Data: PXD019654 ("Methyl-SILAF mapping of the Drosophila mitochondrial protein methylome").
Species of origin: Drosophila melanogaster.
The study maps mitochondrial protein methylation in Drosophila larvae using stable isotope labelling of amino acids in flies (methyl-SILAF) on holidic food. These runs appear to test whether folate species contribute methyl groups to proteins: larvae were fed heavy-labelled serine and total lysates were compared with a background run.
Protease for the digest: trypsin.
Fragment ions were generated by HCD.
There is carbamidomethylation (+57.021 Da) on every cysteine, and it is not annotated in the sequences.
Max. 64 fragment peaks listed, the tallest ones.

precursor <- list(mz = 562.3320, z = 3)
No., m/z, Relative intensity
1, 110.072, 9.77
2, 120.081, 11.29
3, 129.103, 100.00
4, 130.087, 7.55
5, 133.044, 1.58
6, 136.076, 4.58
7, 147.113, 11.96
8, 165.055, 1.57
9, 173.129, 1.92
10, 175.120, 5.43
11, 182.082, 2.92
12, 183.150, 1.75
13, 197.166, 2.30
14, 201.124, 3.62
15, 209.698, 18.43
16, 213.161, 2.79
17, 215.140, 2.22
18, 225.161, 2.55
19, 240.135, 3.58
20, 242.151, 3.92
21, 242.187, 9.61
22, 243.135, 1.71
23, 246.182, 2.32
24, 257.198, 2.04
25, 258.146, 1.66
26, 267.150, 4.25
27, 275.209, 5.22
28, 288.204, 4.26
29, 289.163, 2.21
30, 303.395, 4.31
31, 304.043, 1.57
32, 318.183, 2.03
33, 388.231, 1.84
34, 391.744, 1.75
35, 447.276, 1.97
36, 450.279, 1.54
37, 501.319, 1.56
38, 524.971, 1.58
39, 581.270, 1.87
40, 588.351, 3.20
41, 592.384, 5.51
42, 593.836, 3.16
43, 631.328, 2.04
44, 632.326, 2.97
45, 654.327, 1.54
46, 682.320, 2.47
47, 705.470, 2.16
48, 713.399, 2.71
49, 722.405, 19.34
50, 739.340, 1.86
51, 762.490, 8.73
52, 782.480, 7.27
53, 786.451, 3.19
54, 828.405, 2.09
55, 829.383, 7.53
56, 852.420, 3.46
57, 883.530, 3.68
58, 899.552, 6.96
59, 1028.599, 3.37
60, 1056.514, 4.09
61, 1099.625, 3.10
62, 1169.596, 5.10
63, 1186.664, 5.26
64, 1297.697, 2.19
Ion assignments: 110.072 [immonium H], 120.081 [immonium F], 129.103 [y1-H2O], 130.087 [y1-NH3], 147.113 [y1], 225.161 [b2-NH3], 240.135 [int. GSI-H2O], 242.187 [b2], 257.198 [y2-H2O], 258.146 [int. GSI], 275.209 [y2], 318.183 [int. IGF], 450.279 [y8++], 592.384 [y5], 593.836 [y11++], 705.470 [y6], 713.399 [y14-H2O++], 722.405 [y14++], 762.490 [y7], 899.552 [y8], 1028.599 [y9], 1099.625 [y10], 1186.664 [y11], 1297.697 [b13]
Leading candidate: LKGSISAEHGIGFLKK
Match probability: 0.99
Mods: none; Chemical formula: C77H129N21O21; Theoretical neutral mass: 1683.9672 Da; Error: +4.1 ppm; Intensity explained: 63%; Bonds covered: 11 of 15; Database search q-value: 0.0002; Precursor neutral mass: 1683.974 Da